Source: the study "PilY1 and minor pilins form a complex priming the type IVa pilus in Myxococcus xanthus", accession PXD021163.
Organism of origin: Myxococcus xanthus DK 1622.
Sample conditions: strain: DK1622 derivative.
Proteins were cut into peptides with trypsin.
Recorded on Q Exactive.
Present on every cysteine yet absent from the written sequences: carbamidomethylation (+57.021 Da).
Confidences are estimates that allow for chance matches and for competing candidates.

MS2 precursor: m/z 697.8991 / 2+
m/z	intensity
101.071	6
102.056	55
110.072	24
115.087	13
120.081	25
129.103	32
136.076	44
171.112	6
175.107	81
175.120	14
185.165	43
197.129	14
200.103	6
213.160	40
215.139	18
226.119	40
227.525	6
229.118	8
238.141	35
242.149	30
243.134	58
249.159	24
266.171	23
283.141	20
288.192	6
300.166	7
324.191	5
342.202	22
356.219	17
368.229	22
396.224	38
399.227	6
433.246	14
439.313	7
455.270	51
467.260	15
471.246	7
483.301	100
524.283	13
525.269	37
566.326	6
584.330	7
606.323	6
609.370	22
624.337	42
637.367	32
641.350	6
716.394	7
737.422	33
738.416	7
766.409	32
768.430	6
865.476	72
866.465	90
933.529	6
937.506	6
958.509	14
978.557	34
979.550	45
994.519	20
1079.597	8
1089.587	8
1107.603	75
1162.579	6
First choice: AGLPQGIEVLELVG 0.99
Formula: C63H107N15O20 | Precursor error: +1.4 ppm | Matched intensity: 42% | Cleavages seen: 9 of 13 | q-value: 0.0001 | Source protein: CRISPR-associated protein, Csd3 family (csd3, Q1CWU3) | Species: Myxococcus xanthus | Order taken from the database: A1-L3, P4-Q5, V13-G14
What each peak is:
175.107: y_2
1107.603: b_11
865.476: b_9
102.056: immonium E
624.337: internal-PQGIEV
396.224: internal-GLPQ
525.269: internal-PQGIE
978.557: b_10
637.367: b_7
766.409: b_8
242.149: b_3
342.202: internal-IEV
609.370: a_7
283.141: internal-PQG
356.219: internal-LEL
467.260: b_5
524.283: b_6
1089.587: b_11-H2O
738.416: a_8
471.246: internal-EVLE
288.192: y_3
101.071: a_2
399.227: y_4-H2O
324.191: internal-IEV-H2O